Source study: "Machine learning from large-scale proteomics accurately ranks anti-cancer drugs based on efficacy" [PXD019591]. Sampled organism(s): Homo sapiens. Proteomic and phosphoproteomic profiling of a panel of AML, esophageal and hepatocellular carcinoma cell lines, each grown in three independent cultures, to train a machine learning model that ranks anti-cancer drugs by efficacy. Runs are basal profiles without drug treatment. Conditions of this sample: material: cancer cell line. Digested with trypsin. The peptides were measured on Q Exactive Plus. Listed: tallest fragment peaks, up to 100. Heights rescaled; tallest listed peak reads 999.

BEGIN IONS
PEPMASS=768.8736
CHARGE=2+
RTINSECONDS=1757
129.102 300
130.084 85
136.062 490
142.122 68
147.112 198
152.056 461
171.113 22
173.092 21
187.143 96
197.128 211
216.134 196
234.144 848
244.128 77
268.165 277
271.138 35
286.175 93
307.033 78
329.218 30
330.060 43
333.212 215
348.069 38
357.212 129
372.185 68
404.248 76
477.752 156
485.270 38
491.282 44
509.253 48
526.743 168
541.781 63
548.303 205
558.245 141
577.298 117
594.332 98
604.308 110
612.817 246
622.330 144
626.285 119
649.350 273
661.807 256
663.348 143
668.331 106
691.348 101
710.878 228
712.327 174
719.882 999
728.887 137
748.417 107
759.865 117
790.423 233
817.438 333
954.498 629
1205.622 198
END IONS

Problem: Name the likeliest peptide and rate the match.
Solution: ITAAQHS[+79.9663]VTGSAVSK, probability 99%

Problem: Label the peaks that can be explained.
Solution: 719.88: precursor-H3PO4++; 234.14: y2; 954.50: y10-H3PO4; 817.44: y9-H3PO4; 129.10: y1-H2O; 268.17: b3-H2O; 649.35: y7; 661.81: y13++; 612.82: y13-H3PO4++; 790.42: b8-H3PO4; 333.21: y3; 197.13: b2-H2O; 548.30: y6; 1205.62: b13-H3PO4; 147.11: y1; 216.13: y2-H2O; 712.33: y14++; 526.74: y10++; 477.75: y10-H3PO4++; 622.33: b6; 663.35: y14-H3PO4++; 558.25: b11-H2O++; 357.21: b4; 626.29: y12++; 577.30: y12-H3PO4++; 759.87: precursor-H2O++; 748.42: y8; 691.35: b7-H3PO4; 594.33: a6; 187.14: a2; 286.18: b3; 130.08: y1-NH3; 244.13: int. TAA; 404.25: y4; 372.19: int. TAAQ; 541.78: y11-H3PO4++; 491.28: y5; 485.27: b5; 271.14: int. AAQ; 329.22: a4; 171.11: int. AV; 173.09: int. TA

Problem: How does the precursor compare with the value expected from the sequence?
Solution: Computed m/z 768.8745, giving -1.2 ppm error.

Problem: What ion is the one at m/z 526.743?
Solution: That's y10++ at m/z 526.743, in other words the last 10 residues (HSVTGSAVSK), charge 2+.

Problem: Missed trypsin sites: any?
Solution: Count: 0.

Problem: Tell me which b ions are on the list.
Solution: b3, b4, b5 and b6.